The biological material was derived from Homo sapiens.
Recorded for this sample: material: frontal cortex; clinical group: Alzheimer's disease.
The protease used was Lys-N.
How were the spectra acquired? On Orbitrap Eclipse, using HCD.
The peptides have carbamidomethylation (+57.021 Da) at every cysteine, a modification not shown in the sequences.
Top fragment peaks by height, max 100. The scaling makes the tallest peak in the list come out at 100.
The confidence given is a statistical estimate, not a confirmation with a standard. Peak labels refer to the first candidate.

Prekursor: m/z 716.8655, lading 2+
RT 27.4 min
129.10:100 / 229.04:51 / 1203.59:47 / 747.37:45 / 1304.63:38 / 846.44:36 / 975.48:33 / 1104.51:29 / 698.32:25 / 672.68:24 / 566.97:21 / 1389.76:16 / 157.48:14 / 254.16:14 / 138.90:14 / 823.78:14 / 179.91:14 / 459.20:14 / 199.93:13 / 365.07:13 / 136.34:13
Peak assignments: 747.37 (y6), 846.44 (y7 +V), 975.48 (y8 +E), 1104.51 (y9 +E), 1203.59 (y10 +V), 1304.63 (y11 +T)
Ranking:
* KTVEEVTVERNE	confident
Molecular formula: C59H101N17O24
Error: -2.9 ppm
Share of listed intensity explained: 39%
Bond coverage: 6 of 11
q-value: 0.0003
From protein: Tight junction protein 1 (TJP1, Q07157)
Location: 365-376
Species: Homo sapiens
Measured neutral mass: 1431.716 Da
Residues the ladder does not order: T7-E12